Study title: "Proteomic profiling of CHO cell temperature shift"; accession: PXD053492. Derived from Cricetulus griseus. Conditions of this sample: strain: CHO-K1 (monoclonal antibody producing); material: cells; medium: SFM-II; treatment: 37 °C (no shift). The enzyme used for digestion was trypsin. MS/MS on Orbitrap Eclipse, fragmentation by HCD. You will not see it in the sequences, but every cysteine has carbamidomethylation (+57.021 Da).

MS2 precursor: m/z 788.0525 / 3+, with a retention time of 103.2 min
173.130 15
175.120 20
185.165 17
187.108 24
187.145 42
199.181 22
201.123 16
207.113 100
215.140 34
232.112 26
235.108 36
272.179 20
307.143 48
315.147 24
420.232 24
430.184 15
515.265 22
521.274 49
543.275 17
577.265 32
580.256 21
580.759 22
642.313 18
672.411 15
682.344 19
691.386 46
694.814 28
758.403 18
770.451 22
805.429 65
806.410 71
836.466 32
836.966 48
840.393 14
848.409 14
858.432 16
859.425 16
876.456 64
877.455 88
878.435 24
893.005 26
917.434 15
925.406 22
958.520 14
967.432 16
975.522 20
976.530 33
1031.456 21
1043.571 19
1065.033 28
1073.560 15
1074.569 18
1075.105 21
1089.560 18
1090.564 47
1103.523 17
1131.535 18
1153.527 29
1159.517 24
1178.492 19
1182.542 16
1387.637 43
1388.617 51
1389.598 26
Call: AYWQVHMDQLDVANGLTLCK (confidence 0.90)
Modified residues: only the fixed ones; Chemical formula: C104H160N28O31S2; Calculated mass: 2361.1246 Da; Precursor error: +4.7 ppm; Share of listed intensity explained: 36%; Cleavages seen: 11 of 19; Protein: Cathepsin D (Ctsd, G3I4W7); Protein's organism: Cricetulus griseus; Order not shown by the fragments: A1-Y2, W3-D8, G15-L16, C19-K20
Ion assignments:
207.113 → a2
235.108 → b2
307.143 → y2
420.232 → y3
521.274 → y4
580.256 → b9++
580.759 → b9++ isotope
691.386 → y6
805.429 → y7
859.425 → y8-NH3
876.456 → y8
958.520 → y9-NH3
975.522 → y9
1031.456 → b8
1090.564 → y10
1159.517 → b9
1387.637 → b11